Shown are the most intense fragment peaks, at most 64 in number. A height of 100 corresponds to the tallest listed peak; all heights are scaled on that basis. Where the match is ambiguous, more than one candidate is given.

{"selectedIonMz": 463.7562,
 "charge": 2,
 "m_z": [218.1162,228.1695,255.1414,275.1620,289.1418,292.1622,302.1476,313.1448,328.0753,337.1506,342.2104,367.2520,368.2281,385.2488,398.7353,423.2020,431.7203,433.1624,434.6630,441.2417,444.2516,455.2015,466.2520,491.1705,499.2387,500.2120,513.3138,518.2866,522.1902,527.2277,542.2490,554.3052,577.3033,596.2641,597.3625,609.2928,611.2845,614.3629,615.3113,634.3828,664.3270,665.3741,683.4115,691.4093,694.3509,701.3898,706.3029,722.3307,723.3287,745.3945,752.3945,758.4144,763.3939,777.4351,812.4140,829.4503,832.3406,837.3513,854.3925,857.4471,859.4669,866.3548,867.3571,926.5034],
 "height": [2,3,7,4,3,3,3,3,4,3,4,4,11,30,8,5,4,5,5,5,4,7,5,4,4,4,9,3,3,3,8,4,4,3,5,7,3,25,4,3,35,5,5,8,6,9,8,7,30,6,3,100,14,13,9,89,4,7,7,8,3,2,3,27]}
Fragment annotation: y3 +PIR = 385.25, y4 +Q = 513.31, y5 +T = 614.36, y6 +S = 701.39, y7 +G = 758.41, y8 +A = 829.45, b4 = 313.14, b6 +TQ = 542.25, b8 +PI = 752.39, y3-17 = 368.23, y8-17 = 812.41, p = 926.50
Top candidate: PAGSTQPIR, almost certain
Modifications: none
Elemental formula: C39H67N13O13
Calculated mass: 925.4981 Da
Mass error: -0.3 ppm
Backbone bonds with an ion: 7 of 8
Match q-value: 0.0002
Protein: Basement membrane-specific heparan sulfate proteoglycan core protein (HSPG2, P98160)
Location: 2336-2344
Precursor neutral mass: 925.498 Da
Specificity: one end was not made by the enzyme
Residues whose order the peaks leave open: P7-I8

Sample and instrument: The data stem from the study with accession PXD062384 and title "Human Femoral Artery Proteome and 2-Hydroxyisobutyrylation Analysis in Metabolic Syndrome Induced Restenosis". This sample is of Homo sapiens origin. Protease used: trypsin. For these measurements the instrument was timsTOF Pro. Processing: isotope clusters collapsed and converted to charge 1; other peaks left as measured.